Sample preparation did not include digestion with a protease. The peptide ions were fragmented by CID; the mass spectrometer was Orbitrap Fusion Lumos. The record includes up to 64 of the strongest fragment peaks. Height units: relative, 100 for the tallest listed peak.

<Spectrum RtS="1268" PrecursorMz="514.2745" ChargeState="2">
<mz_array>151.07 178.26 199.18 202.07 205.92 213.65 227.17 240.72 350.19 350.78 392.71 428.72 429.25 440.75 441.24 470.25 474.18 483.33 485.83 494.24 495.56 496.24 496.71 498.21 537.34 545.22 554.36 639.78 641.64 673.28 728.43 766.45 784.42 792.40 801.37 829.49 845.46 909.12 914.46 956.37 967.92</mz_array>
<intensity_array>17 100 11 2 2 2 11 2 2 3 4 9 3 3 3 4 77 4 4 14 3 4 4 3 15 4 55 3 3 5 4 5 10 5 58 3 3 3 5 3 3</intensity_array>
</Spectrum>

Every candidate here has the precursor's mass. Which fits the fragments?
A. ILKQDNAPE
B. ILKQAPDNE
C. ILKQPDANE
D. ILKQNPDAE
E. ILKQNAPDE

B, i.e. ILKQAPDNE. Matched ions (b and y): 7 for A, 10 for B, 8 for C, 7 for D and 7 for E.

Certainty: 99%
Labelled peaks:
- a2, 199.18
- b2, 227.17
- b8++, 440.75
- y4, 474.18
- b4, 483.33
- b5-NH3, 537.34
- y5, 545.22
- b5, 554.36
- y6, 673.28
- b7, 766.45
- y7, 801.37
- y8, 914.46